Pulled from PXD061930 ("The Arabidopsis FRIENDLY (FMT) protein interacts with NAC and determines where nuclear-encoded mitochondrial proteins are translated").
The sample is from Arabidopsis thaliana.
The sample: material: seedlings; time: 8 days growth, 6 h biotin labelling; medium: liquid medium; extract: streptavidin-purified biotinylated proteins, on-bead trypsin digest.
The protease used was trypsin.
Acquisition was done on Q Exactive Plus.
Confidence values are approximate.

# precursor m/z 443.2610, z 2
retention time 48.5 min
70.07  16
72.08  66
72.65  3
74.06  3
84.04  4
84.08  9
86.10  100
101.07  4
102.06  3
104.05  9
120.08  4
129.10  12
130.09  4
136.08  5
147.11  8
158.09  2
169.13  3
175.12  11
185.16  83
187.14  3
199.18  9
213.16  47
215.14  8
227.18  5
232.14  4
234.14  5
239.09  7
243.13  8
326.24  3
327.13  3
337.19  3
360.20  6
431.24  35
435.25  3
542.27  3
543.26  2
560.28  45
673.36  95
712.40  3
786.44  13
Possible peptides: {"VLLEAQGR": "99%"}
Modified residues: none; Molecular formula: C38H68N12O12; Calculated mass: 884.5080 Da; Mass error: -0.6 ppm; Intensity explained: 85%; Bond coverage: 7 of 7; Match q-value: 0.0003; Precursor neutral mass: 884.507 Da; Stretches of unproven order: none
Explained peaks: 72.08 (imm. V), 84.04 (imm. E-18), 86.10 (imm. L/I), 101.07 (imm. Q), 102.06 (imm. E), 158.09 (y1-17), 175.12 (y1), 185.16 (a2), 199.18 (int LL-28), 213.16 (b2), 215.14 (int LE-28), 227.18 (int LL), 232.14 (y2), 243.13 (int LE), 326.24 (b3), 337.19 (y6^2), 360.20 (y3), 431.24 (y4), 542.27 (y5-18), 560.28 (y5), 673.36 (y6), 786.44 (y7)